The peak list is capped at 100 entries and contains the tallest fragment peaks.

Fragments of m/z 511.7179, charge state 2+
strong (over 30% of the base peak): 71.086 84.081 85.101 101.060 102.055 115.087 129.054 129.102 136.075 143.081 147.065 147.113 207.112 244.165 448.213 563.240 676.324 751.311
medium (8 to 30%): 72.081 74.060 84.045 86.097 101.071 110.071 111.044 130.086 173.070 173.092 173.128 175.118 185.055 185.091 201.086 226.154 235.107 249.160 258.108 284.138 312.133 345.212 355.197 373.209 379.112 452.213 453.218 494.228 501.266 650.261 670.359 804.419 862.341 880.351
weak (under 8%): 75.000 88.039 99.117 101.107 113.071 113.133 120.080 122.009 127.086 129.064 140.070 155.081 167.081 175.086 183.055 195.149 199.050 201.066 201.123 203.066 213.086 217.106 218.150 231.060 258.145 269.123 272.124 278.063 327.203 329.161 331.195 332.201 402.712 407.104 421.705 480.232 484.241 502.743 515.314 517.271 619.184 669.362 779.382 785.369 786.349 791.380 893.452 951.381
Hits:
1. AAETC[+45.9877]QEPK (0.99)
Modifications: methylthio (MMTS) blocking on C5 | Formula: C40H67N11O16S2 | Monoisotopic mass: 1021.4209 Da | Matched intensity: 39% | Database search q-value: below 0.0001 | Source protein: NADH dehydrogenase [ubiquinone] 1 alpha subcomplex assembly factor 4 (NDUFAF4, Q9P032) | Protein positions: 83-91 | Protein's organism: Homo sapiens | Neutral mass: 1021.421 Da | Residues whose order the peaks leave open: none
Peak assignments: 147.11 -> y1, 244.17 -> y2, 373.21 -> y3, 501.27 -> y4, 650.26 -> y5, 751.31 -> y6, 880.35 -> y7, 951.38 -> y8, 143.08 -> b2, 272.12 -> b3, 129.10 -> y1-H2O, 130.09 -> y1-NH3, 226.15 -> y2-H2O, 355.20 -> y3-H2O, 484.24 -> y4-NH3, 862.34 -> y7-H2O, 115.09 -> a2, 379.11 -> TC[+45.9877]Q internal, 407.10 -> C[+45.9877]QE internal, 74.06 -> immonium T, 84.05 -> immonium E-H2O, 84.08 -> immonium K-NH3, 101.07 -> immonium Q, 101.11 -> immonium K, 102.06 -> immonium E

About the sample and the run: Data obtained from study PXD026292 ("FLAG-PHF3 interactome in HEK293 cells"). Source species: Homo sapiens. Sample details: strain: HEK293T; material: cells (anti-FLAG immunoprecipitate); treatment: empty vector control; time: 48 h after transfection; extract: glycine eluate, trypsin digest. The proteins underwent trypsin digestion. Mass spectrometer: Q Exactive. Fragmentation method: HCD.